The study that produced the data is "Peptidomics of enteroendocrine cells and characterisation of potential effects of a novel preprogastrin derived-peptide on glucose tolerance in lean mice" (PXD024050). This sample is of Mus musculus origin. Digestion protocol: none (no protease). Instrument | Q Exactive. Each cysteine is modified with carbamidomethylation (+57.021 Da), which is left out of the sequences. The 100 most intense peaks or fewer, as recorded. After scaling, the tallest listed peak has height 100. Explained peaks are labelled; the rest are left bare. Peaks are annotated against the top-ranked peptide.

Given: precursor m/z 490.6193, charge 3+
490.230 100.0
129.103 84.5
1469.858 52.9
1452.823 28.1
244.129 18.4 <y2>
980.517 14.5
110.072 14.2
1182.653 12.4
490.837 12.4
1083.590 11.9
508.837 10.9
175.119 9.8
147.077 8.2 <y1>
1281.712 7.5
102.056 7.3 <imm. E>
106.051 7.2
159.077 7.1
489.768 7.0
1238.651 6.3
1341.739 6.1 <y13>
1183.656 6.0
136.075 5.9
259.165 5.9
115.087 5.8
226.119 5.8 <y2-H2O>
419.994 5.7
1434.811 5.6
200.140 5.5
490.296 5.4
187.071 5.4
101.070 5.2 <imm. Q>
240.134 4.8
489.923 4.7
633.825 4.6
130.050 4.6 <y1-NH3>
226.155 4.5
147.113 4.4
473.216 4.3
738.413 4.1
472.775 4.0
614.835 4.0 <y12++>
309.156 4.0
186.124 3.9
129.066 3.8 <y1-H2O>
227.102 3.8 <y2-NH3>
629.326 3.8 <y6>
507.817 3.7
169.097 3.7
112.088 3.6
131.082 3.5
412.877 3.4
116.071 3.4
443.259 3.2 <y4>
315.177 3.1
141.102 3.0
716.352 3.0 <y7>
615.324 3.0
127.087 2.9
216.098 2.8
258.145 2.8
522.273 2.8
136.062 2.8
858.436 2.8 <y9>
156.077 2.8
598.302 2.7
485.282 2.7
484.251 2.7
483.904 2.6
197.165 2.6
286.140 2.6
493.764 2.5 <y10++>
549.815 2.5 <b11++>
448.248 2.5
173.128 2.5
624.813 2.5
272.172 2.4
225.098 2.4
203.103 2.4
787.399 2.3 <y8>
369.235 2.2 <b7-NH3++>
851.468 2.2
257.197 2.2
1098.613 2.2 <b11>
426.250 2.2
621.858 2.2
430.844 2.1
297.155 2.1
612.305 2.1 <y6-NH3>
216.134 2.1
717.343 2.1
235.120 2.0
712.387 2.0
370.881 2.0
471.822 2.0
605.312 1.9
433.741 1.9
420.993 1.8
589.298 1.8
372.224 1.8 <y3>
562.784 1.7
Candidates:
1. KLNKKAASGEAKPQ	fairly high
Modifications: none
Calculated mass: 1468.8362 Da
Share of listed intensity explained: 14%
Backbone bonds with an ion: 11 of 13
From protein: Histone H1.2 (H1-2, P15864)
Residues: 106-119
Organism: Mus musculus
Stretches of unproven order: N3-K4, G9-E10